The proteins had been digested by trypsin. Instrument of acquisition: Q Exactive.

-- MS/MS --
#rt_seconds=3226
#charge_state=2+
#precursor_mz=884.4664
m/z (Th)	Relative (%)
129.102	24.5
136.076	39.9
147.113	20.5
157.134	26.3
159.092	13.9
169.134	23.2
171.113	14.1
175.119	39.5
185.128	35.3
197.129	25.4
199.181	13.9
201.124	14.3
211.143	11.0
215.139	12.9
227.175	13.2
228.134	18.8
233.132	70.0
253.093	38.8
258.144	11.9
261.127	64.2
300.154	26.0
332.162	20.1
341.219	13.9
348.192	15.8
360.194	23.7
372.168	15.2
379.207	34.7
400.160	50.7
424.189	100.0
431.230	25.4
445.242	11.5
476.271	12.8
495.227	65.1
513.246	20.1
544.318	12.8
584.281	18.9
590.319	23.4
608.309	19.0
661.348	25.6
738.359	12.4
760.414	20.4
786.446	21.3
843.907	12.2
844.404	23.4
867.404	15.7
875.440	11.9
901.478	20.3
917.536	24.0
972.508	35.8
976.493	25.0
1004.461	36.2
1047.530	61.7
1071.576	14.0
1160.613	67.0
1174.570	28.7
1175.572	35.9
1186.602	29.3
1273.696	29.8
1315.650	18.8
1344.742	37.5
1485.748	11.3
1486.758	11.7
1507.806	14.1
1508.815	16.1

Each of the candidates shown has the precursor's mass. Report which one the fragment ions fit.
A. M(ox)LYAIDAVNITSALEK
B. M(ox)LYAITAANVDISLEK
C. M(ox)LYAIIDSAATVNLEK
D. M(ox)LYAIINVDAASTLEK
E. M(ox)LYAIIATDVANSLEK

E
b and y ions matched: 9 for A, 10 for B, 10 for C, 10 for D and 16 for E.

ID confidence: 99%
Marked peaks: 129.102: y1-H2O | 136.076: imm. Y | 147.113: y1 | 157.134: int. AI-CO | 171.113: int. VA | 185.128: int. AI | 197.129: b2-CH4SO | 199.181: int. II-CO | 201.124: int. SL | 227.175: int. II | 233.132: a2 | 258.144: y2-H2O | 261.127: b2 | 348.192: int. LYA | 360.194: b3-CH4SO | 424.189: b3 | 431.230: b4-CH4SO | 476.271: y4 | 495.227: b4 | 590.319: y5 | 608.309: b5 | 661.348: y6 | 760.414: y7 | 875.440: y8 | 976.493: y9 | 1047.530: y10 | 1160.613: y11 | 1273.696: y12 | 1344.742: y13 | 1507.806: y14 | 1508.815: y14 iso1